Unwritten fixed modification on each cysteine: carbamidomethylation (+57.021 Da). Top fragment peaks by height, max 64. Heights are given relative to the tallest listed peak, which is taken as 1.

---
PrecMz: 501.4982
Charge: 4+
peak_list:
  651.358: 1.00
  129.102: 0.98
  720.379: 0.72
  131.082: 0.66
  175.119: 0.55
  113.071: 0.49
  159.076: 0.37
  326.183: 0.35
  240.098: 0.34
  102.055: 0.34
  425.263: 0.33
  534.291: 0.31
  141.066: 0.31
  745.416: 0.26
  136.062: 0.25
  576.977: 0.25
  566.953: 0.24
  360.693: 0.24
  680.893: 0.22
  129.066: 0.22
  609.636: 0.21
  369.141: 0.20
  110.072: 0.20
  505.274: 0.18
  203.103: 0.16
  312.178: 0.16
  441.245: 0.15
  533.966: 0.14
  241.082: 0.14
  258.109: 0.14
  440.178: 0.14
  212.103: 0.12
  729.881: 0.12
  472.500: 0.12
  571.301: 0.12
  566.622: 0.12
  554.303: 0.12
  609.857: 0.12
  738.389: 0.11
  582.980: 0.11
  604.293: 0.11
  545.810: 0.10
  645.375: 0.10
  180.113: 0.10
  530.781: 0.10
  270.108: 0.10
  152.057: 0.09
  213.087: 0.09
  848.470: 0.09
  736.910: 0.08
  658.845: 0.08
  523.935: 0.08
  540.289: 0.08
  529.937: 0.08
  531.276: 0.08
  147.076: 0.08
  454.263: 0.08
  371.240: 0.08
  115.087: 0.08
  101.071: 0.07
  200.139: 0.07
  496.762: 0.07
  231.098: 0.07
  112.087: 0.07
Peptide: GTEQEAAKNKKS[Phospho]PEIHR
Estimated confidence: near certain
Modifications: phosphorylation on S12 | Elemental formula: C80H136N27O31P | Mass error: +0.2 ppm | Share of listed intensity explained: 58% | Backbone bonds with an ion: 9 of 16 | Species: Homo sapiens | Stretches of unproven order: G1-T2, E3-Q4, K8-S12
Peak assignments:
| m/z | ion |
|---|---|
| 651.358 | y5+ |
| 720.379 | y6-H3PO4+ |
| 131.082 | a2+ |
| 175.119 | y1+ |
| 159.076 | b2+ |
| 326.183 | y5++ |
| 240.098 | internal EQ-H2O |
| 102.055 | immonium E |
| 425.263 | y3+ |
| 141.066 | b2-H2O+ |
| 745.416 | y13-H3PO4++ |
| 360.693 | y6-H3PO4++ |
| 680.893 | y12-H3PO4++ |
| 110.072 | immonium H |
| 203.103 | internal TE-CO |
| 312.178 | y2+ |
| 258.109 | internal EQ |
| 729.881 | y12++ |
| 554.303 | y4+ |
| 609.857 | y10-H3PO4++ |
| 545.810 | y9-H3PO4++ |
| 645.375 | y11-H3PO4++ |
| 270.108 | b3-H2O+ |
| 213.087 | internal TE-H2O |
| 848.470 | y7-H3PO4+ |
| 658.845 | y10++ |
| 529.937 | y13+++ |
| 371.240 | internal KNK |
| 101.071 | immonium Q |
| 200.139 | internal AK |
| 231.098 | internal TE |
| 112.087 | immonium R-NH3 |

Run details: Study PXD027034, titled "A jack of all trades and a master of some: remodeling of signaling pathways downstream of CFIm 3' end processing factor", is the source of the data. In terms of species, the sample is from Homo sapiens. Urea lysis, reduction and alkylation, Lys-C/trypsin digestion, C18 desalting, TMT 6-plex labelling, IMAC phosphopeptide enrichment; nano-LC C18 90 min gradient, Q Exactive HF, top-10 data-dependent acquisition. Conditions of this sample: material: cultured cells (cell line). MS instrument: Q Exactive HF.